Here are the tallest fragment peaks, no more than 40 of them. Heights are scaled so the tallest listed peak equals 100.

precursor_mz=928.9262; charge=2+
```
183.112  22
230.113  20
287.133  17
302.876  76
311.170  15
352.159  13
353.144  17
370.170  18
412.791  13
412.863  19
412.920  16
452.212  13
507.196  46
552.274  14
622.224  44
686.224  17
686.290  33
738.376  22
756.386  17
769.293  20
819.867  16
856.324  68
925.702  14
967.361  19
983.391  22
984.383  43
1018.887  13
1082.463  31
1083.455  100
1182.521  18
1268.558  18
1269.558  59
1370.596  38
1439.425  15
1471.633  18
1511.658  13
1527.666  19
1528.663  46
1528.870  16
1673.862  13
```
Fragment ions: b(2)-H2O = 183.112, internal TQ = 230.113, internal TQG = 287.133, b(3)-H2O = 311.170, y(4) = 507.196, y(5) = 622.224, b(8)-H2O = 756.386, y(6) = 769.293, y(15)-H2O²⁺ = 819.867, y(7) = 856.324, y(8)-NH3 = 967.361, y(8) = 984.383, y(9) = 1083.455, y(10) = 1182.521, y(11) = 1269.558, y(12) = 1370.596, y(13) = 1471.633, y(14) = 1528.663
Best hit: VTQGTTSVVQSFN[Deamidated]RGDC[Carbamidomethyl], firm
Formula: C75H121N23O30S | Calculated monoisotopic mass: 1855.8370 Da | Precursor mass error: +0.4 ppm | Share of listed intensity explained: 59% | Backbone bonds with an ion: 11 of 16 | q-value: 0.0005 | Order not fixed by the main ion series: V1-Q3, R14-C17

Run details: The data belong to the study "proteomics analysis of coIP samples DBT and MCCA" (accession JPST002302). Taxonomy: Mus musculus. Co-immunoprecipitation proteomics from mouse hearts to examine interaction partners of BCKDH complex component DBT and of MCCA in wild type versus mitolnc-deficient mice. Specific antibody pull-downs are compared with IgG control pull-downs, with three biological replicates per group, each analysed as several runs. The sample: treatment: anti-DBT antibody pull-down. Enzyme used for proteolysis: trypsin. Instrument: Q Exactive, HCD.